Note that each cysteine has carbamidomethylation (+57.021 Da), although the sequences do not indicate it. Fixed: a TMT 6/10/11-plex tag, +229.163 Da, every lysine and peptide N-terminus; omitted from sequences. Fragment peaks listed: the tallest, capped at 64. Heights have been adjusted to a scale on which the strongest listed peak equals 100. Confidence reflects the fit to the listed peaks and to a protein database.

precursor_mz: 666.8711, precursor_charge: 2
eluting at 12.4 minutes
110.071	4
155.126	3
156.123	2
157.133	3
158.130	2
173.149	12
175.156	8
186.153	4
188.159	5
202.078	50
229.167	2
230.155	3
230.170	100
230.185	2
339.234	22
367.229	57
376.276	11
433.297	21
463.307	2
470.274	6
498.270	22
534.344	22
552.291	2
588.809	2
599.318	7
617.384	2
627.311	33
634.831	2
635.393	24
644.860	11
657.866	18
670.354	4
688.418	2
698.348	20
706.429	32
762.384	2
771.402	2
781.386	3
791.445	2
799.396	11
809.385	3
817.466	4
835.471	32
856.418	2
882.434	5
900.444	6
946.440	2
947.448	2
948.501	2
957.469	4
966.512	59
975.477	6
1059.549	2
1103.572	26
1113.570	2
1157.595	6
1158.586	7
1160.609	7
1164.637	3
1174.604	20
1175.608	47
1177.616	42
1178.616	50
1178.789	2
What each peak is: 376.276: y1 +K; 433.297: y2 +G; 534.344: y3 +T; 635.393: y4 +T; 706.429: y5 +A; 835.471: y6 +E; 966.512: y7 +M; 367.229: b1 +H; 498.270: b2 +M; 627.311: b3 +E; 698.348: b4 +A; 799.396: b5 +T; 900.444: b6 +T; 957.469: b7 +G; 617.384: y4-H2O; 688.418: y5-H2O; 817.466: y6-H2O; 948.501: y7-H2O; 781.386: b5-H2O; 882.434: b6-H2O; 339.234: a1; 470.274: a2; 599.318: a3; 670.354: a4; 771.402: a5; 657.866: parent-H2O++; 110.071: imm(H); 230.170: whole tag
Likeliest peptide: HMEATTGK [very strong]
Modifications: only the fixed ones | Molecular formula: C51[13C]8H99N13[15N]2O17S | Error: +0.2 ppm | Share of listed intensity explained: 60% | Bond coverage: 7 of 7 | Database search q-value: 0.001 | Protein match: 2,3-bisphosphoglycerate-independent phosphoglycerate mutase (gpmI, A0AAD0YTF1) | Location: 170-177 | Stretches of unproven order: none

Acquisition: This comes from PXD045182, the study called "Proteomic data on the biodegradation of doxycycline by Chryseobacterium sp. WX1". Species sampled: Chryseobacterium sp. P567. Sample details: strain: WX1; material: cells; time: 24 h; medium: doxycycline degradation medium. The proteins had been digested by trypsin. Mass spectrometer Orbitrap Exploris 480, fragmentation HCD.